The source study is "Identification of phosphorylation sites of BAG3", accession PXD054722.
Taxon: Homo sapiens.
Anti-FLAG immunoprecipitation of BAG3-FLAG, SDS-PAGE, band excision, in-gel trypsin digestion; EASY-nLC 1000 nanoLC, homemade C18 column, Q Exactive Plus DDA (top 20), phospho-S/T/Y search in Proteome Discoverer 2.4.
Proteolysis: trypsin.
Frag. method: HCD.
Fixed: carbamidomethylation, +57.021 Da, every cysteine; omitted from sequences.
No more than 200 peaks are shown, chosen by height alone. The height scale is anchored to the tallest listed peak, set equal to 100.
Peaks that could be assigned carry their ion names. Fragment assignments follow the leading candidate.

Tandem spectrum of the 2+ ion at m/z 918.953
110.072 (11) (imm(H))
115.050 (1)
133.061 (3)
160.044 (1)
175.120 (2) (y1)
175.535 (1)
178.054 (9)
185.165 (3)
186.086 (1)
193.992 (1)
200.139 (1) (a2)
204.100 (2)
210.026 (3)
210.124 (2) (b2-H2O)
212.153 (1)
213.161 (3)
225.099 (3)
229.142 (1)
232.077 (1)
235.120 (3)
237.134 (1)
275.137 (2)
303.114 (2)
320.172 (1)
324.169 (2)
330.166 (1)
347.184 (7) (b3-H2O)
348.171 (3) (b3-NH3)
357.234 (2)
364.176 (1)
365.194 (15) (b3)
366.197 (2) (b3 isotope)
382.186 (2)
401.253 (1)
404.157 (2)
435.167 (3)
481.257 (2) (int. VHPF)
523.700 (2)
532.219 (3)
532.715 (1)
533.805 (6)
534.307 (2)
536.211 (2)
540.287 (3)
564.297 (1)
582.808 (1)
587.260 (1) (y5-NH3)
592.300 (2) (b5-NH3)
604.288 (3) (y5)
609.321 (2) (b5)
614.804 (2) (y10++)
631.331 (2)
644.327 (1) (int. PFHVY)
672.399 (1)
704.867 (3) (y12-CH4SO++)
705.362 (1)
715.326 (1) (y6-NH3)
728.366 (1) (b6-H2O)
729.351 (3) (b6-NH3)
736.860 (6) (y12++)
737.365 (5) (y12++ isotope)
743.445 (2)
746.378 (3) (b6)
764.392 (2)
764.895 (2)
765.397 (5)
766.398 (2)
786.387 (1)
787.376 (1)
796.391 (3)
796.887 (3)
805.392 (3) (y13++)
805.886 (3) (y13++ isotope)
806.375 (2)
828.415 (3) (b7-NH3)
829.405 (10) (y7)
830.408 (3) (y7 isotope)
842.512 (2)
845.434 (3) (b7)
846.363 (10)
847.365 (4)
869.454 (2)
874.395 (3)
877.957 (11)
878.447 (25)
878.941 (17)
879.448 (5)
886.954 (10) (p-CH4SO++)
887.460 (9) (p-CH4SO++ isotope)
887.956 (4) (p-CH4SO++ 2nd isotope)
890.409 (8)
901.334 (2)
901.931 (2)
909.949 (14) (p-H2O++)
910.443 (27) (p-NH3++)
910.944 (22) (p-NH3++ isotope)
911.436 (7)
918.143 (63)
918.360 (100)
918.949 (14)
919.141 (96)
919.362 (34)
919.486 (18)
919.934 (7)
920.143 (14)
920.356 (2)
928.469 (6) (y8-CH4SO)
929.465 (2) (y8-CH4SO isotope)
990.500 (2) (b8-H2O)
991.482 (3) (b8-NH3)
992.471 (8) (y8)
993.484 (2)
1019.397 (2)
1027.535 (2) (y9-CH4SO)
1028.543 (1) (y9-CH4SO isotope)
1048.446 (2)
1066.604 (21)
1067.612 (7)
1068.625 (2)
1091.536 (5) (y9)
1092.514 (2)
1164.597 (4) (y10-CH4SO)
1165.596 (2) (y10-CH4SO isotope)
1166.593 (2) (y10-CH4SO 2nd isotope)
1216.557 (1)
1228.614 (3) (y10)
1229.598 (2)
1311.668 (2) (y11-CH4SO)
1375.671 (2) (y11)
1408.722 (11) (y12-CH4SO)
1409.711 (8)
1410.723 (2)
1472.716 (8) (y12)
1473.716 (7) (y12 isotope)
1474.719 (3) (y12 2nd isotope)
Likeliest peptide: QVHPFHVYPQPGM[+15.9949]QR 0.98
PTMs: oxidation on M13; Formula: C83H121N25O21S; Theoretical neutral mass: 1835.8890 Da; Intensity explained: 30%; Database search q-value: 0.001; From protein: BAG family molecular chaperone regulator 3 (BAG3, O95817); Species: Homo sapiens; Neutral mass: 1835.891 Da; Residues the ladder does not order: Q1-V2, P9-Q10, P11-Q14